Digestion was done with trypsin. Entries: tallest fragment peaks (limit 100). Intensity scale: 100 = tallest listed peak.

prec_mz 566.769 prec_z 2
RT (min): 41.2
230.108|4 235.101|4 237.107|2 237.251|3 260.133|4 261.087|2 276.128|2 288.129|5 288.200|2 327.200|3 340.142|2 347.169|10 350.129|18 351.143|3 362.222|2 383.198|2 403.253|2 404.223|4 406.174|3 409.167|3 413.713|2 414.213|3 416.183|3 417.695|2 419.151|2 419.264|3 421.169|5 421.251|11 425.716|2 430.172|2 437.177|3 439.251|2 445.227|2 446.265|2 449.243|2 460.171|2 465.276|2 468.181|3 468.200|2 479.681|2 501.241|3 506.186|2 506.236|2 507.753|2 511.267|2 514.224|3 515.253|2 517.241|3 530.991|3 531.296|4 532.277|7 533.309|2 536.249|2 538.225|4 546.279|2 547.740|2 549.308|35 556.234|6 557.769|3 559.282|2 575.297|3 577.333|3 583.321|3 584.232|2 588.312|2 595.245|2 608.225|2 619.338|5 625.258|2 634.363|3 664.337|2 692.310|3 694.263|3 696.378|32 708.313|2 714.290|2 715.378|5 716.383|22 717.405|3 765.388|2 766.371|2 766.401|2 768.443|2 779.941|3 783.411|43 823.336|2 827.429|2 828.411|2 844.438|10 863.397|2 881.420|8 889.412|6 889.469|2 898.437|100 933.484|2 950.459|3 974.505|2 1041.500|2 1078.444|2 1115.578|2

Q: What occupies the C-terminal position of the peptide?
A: Arginine, i.e. R.

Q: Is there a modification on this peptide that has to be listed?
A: No, there is none to report.

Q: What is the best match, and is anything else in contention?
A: {"AYDSFQFVR": "99%"}

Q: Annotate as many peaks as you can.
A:
421.251	y3
549.308	y4
696.378	y5
783.411	y6
898.437	y7
350.129	b3
584.232	b5
404.223	y3-NH3
419.151	b4-H2O
556.234	a5
557.769	precursor-H2O++